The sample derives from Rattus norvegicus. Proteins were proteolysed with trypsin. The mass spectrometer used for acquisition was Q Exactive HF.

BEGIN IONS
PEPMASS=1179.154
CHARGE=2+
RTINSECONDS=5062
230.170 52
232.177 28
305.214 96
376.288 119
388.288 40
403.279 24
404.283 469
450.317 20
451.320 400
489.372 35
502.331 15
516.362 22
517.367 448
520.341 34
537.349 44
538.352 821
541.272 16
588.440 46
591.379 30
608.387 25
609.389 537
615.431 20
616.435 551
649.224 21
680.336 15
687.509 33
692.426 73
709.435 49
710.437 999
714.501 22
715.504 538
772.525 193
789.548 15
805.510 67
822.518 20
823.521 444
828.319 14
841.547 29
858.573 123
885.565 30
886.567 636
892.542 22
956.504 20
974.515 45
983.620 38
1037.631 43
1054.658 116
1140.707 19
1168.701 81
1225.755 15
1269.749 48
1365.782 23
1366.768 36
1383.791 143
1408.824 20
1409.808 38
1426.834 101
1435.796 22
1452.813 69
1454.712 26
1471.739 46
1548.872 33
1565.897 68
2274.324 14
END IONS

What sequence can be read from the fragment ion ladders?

Converting the precursor at m/z 1179.154 (2+) to neutral mass gives 2356.293 Da.

y ladder (C-terminus first), start = water + proton (19.018):
y1 451.320: +432.302 = K(+304.21)
y2 538.352: +87.032 = S
y3 609.389: +71.037 = A
y4 710.437: +101.048 = T
y5 823.521: +113.084 = L/I
y6 974.515: +150.994 = C(+47.98)
y ion 1471.739: +497.224 = a gap of unknown composition
Going from the last y ion to the whole peptide (MH+): 885.56 = a gap of unknown composition

The b-ion series, read from the N-terminus, with a start of 1.007 (one proton):
b1 404.283: +403.276 = V with the terminal +304.21
b2 517.367: +113.084 = L/I
b3 616.435: +99.068 = V
b4 715.504: +99.069 = V
b5 772.525: +57.021 = G
b6 886.567: +114.042 = N
b7 983.620: +97.053 = P
b8 1054.658: +71.038 = A
b9 1168.701: +114.043 = N
b10 1269.749: +101.048 = T
b11 1383.791: +114.042 = N

Match = (+304.21)-VIVVGNPANTNC(+47.98)LTASK(+304.21), mass (calc.) = 2356.292 Da. The steps do not tell L from I, so the letters chosen there are not shown by the ladders.

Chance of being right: 0.90
Identified fragments: 451.320: y1, 538.352: y2, 609.389: y3, 710.437: y4, 823.521: y5, 974.515: y6, 1471.739: y11, 404.283: b1, 517.367: b2, 616.435: b3, 715.504: b4, 772.525: b5, 886.567: b6, 983.620: b7, 1054.658: b8, 1168.701: b9, 1269.749: b10, 1383.791: b11, 520.341: y2-H2O, 591.379: y3-H2O, 692.426: y4-H2O, 805.510: y5-H2O, 956.504: y6-H2O, 1454.712: y11-NH3, 1037.631: b8-NH3, 1365.782: b11-H2O, 1366.768: b11-NH3, 376.288: a1, 489.372: a2, 588.440: a3, 687.509: a4, 858.573: a6, 1140.707: a9, 649.224: int(PANTNC(+47.98)), 305.214: intact tag